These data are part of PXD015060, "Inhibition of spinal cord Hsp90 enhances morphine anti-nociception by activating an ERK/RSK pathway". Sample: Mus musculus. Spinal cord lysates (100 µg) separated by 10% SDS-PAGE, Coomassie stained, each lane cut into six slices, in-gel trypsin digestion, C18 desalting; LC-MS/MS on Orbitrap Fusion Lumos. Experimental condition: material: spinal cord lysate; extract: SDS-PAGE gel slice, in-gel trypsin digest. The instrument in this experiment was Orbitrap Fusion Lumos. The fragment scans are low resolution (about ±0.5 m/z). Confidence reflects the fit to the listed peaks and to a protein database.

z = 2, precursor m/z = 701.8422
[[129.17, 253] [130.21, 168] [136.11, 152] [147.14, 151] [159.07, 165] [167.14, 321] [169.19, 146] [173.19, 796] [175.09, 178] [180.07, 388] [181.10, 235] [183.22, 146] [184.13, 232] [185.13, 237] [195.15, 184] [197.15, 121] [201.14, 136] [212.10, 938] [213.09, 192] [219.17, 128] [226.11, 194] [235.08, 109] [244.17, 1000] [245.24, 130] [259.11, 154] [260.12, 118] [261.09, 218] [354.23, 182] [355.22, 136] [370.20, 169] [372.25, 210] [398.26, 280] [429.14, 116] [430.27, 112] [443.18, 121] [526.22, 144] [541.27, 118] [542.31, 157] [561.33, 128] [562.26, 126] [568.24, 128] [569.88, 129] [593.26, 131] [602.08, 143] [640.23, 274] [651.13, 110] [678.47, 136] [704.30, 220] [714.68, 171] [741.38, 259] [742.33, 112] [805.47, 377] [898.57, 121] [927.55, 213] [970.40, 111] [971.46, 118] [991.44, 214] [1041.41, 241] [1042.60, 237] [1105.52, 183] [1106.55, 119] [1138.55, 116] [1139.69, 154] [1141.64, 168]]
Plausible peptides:
1. SLPNWTNM(+15.99)AQPK: 99%
Modifications: oxidation on M8; Chemical formula: C61H95N17O19S; Share of listed intensity explained: 33%; From protein: Exocyst complex component 4 (Exoc4, O35382); Species: Mus musculus; Order not shown by the fragments: S1-L2, N7-M8
Fragment ions:
- 244.17: y2
- 173.19: a2
- 805.47: y7
- 129.17: y1-18
- 704.30: y6
- 991.44: y8
- 372.25: y3
- 226.11: y2-18
- 1105.52: y9
- 354.23: y3-18
- 159.07: imm. W
- 147.14: y1
- 183.22: b2-18
- 201.14: b2
- 443.18: y4
- 1106.55: y9 isotope